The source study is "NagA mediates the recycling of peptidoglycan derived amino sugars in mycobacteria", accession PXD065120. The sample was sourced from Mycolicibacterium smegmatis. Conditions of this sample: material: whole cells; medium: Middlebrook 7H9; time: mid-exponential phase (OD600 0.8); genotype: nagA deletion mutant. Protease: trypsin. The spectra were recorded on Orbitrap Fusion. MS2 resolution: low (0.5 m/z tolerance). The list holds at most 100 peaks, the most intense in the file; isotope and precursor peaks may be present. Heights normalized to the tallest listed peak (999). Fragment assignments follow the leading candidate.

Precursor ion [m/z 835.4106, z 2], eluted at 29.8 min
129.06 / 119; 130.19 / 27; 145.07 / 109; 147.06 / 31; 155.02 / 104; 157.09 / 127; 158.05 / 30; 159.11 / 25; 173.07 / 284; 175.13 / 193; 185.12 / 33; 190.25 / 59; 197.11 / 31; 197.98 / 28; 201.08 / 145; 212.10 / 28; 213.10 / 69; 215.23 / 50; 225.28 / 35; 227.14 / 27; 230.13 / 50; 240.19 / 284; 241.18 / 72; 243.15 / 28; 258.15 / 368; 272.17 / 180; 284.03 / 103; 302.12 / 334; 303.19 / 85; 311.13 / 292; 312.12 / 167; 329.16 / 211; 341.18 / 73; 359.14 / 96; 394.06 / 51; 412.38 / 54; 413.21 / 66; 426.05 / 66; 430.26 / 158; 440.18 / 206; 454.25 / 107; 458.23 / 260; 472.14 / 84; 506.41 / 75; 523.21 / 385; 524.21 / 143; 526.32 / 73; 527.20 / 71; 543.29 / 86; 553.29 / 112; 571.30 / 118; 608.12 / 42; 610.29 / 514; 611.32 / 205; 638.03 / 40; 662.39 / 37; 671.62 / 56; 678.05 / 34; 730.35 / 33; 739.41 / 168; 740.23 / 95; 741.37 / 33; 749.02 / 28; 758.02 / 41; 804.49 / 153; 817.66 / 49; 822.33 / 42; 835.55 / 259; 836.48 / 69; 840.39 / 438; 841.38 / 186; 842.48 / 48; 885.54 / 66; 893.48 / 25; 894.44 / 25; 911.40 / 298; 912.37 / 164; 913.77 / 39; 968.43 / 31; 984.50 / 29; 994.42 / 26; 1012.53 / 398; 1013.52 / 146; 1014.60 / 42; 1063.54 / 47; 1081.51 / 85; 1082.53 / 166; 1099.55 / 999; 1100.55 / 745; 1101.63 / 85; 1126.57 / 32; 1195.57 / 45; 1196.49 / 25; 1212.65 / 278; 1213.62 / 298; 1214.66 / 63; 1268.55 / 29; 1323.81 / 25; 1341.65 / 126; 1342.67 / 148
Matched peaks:
y10	1099.55
y10 M+1	1100.55
y5	610.29
y7	840.39
y9	1012.53
y4	523.21
b3	258.15
y8	911.40
b4-H2O	311.13
b3-H2O	240.19
y11	1212.65
b5	458.23
b4	329.16
b5-H2O	440.18
y5 M+1	611.32
y1	175.13
y7 M+1	841.38
y6	739.41
y10-NH3	1082.53
y8 M+1	912.37
a5	430.26
y9 M+1	1013.52
y4 M+1	524.21
b2	157.09
y12	1341.65
a2	129.06
b6	571.30
b6-H2O	553.29
y6 M+1	740.23
a6	543.29
y10-H2O	1081.51
a3	230.13
y11-NH3	1195.57
y7-H2O	822.33
y9-H2O	994.42
y11-NH3 M+1	1196.49
y8-NH3	894.44
y8-H2O	893.48
Suggested sequence: GVTAEISTATESPNHR [99%]
Modifications: none
Theoretical neutral mass: 1668.8067 Da
Precursor mass error: -0.0 ppm
Bond coverage: 12 of 15
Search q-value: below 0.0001
Observed mass: 1668.807 Da
Residues the ladder does not order: G1-V2, P13-H15